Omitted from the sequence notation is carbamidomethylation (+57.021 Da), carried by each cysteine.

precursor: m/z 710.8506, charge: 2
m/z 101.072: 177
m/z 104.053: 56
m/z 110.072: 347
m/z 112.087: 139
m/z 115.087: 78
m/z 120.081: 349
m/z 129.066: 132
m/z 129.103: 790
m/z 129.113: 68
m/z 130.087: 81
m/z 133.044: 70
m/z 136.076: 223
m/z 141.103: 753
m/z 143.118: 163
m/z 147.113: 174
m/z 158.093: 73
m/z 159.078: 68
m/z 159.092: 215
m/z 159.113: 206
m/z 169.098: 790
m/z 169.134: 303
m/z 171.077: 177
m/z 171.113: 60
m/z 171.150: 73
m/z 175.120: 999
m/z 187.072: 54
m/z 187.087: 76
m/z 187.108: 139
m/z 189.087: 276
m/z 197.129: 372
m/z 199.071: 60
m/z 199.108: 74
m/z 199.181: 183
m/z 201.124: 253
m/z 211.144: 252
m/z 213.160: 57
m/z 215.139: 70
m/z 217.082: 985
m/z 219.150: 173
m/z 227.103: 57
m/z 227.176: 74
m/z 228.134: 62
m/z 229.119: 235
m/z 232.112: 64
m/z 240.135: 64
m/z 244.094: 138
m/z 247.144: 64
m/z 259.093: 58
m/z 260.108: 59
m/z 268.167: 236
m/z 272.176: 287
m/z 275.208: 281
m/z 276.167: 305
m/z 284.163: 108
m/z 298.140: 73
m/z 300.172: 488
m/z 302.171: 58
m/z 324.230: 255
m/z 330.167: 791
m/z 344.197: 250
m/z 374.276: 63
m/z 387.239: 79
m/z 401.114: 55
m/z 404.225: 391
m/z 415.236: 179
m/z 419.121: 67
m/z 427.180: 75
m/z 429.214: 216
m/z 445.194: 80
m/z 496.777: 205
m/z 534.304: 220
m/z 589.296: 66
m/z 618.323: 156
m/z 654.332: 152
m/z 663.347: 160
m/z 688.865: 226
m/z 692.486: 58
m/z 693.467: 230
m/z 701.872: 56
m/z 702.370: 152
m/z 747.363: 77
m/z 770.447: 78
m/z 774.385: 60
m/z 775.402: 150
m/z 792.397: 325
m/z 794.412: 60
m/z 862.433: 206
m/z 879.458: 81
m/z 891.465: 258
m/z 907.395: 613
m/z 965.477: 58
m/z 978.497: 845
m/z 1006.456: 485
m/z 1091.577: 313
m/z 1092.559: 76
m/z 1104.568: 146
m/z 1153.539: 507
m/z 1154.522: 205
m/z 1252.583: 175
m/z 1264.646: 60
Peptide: APVFVCEVDTQR
Est. probability: 99%
Calculated mass: 1419.6816 Da; Error: +3.5 ppm; Backbone bonds with an ion: 8 of 11; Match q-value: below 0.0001; Protein: ATP-dependent RNA helicase dbp-8 (dbp-8, Q7RYZ7); Position in protein: 405-416; Protein's organism: Neurospora crassa; Neutral mass: 1419.687 Da; Stretches of unproven order: A1-P2, V8-D9, T10-Q11
Annotated peaks: 101.072 = Imm-Q, 112.087 = Imm-R-NH3, 120.081 = Imm-F, 129.113 = Imm-R, 133.044 = Imm-C(cam), 141.103 = a2, 158.093 = y1-NH3, 169.098 = b2, 175.120 = y1, 268.167 = b3, 344.197 = internal PVF, 387.239 = a4, 404.225 = y3, 415.236 = b4, 445.194 = y7-H2O²⁺, 618.323 = y5, 747.363 = y6, 907.395 = y7, 1006.456 = y8, 1153.539 = y9, 1252.583 = y10

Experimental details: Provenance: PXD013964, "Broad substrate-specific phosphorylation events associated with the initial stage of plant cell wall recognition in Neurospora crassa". Sampled organism(s): Neurospora crassa. Sample details: strain: FGSC 2489; genotype: wild type; medium: Vogel's salts, pre-grown on 2% sucrose; treatment: D-xylose; dose: 2 mM; time: 2 minute. For digestion, trypsin was used. The spectra were recorded on Q Exactive.